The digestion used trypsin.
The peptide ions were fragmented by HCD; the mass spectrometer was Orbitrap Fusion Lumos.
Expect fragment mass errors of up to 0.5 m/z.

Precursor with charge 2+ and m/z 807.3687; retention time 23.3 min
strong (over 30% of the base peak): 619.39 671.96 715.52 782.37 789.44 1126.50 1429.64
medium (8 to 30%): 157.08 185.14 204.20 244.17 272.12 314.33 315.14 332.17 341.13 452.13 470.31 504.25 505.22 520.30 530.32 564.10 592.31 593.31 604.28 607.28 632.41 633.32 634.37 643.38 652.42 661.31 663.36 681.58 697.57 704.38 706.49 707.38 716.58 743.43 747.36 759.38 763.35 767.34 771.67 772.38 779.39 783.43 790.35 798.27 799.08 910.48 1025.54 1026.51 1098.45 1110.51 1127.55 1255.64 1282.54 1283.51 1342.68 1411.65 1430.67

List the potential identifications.
ALSSETDKYDGDQGK (confidence 99%)

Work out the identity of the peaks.
- a2, 157.08
- b2, 185.14
- y2, 204.20
- a3, 244.17
- b3, 272.12
- y3, 332.17
- b4-H2O, 341.13
- b5-H2O, 470.31
- y5, 504.25
- y5 M+1, 505.22
- y6, 619.39
- y12^2+, 671.96
- b7, 704.38
- y13^2+, 715.52
- y7, 782.37
- y7 M+1, 783.43
- precursor-H2O^2+, 798.27
- y8, 910.48
- y9, 1025.54
- y9 M+1, 1026.51
- b10, 1110.51
- y10, 1126.50
- y10 M+1, 1127.55
- y11, 1255.64
- b12, 1282.54
- b12 M+1, 1283.51
- y12, 1342.68
- y13-H2O, 1411.65
- y13, 1429.64
- y13 M+1, 1430.67

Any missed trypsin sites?
It contains 1, located after K8.

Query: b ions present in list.
b2, b3, b7, b10 and b12.